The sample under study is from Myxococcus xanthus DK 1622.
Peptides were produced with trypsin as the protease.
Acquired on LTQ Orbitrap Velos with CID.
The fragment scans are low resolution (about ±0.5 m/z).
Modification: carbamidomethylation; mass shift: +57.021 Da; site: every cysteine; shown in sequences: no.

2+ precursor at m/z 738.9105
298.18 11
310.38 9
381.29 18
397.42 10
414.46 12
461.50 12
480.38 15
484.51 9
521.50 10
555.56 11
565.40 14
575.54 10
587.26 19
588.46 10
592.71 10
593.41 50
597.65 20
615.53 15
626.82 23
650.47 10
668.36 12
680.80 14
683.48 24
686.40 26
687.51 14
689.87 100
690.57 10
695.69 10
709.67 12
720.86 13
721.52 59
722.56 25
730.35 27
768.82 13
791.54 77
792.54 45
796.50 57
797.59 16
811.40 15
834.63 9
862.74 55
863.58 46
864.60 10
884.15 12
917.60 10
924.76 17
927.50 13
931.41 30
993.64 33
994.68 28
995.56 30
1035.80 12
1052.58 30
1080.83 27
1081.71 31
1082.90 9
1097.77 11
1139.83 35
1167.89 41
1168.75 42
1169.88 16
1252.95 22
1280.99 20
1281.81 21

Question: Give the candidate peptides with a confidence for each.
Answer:
1) VPLSSMAPTLVFSK, 99%

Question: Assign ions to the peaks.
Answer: 310.38 b3, 381.29 y3, 397.42 b4, 480.38 y4, 484.51 b5, 575.54 y5-H2O or y11-H2O++, 593.41 y5, 615.53 b6, 668.36 b7-H2O, 686.40 b7, 687.51 b7 13C, 689.87 y13++, 791.54 y7, 792.54 y7 13C, 862.74 y8, 993.64 y9

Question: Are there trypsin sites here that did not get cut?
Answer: No missed sites.

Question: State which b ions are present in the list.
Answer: b3, b4, b5, b6 and b7.